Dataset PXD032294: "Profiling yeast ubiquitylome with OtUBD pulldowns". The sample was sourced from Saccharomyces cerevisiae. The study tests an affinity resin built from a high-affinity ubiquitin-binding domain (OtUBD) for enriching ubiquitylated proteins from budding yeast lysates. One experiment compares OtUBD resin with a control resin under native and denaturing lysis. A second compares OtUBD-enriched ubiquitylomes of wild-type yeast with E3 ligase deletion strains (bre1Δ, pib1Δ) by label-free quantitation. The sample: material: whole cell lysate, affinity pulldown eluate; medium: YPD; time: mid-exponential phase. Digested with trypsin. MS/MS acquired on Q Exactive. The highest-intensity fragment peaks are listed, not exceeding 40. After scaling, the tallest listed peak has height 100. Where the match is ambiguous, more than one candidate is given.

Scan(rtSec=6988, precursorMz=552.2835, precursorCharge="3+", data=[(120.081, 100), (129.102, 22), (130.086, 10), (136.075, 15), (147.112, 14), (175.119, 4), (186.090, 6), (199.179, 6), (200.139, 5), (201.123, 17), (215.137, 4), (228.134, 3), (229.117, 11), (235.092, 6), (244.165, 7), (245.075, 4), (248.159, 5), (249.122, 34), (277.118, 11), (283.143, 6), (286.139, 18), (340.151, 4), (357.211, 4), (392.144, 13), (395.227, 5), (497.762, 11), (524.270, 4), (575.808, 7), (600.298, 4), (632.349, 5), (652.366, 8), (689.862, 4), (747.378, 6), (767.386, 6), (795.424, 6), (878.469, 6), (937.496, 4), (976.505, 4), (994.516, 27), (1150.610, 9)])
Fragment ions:
- 147.112: y1 +K
- 248.159: y2 +T
- 395.227: y3 +F
- 524.270: y4 +E
- 652.366: y5 +K
- 767.386: y6 +D
- 937.496: y8 +GL
- 994.516: y9 +G
- 497.762: y9^2
- 1150.610: y11 +GV
- 575.808: y11^2
- 632.349: y12^2 +L
- 689.862: y13^2 +D
- 277.118: b2 +FE
- 392.144: b3 +D
- 129.102: y1-18
- 130.086: y1-17
- 976.505: y9-18
- 249.122: a2
- 201.123: int DL-28
- 228.134: int GGL
- 229.117: int DL
- 245.075: int ED
- 286.139: int DLG
- 357.211: int LDK
- 120.081: immonium F
Candidate peptides:
- FEDLGVGGLDKEFTK	0.99
Mods: none | Mass error: +2.2 ppm | Backbone bonds with an ion: 11 of 14 | From protein: Vesicular-fusion protein SEC18 (SEC18, P18759) | Position in protein: 236-250 | Protein's organism: Saccharomyces cerevisiae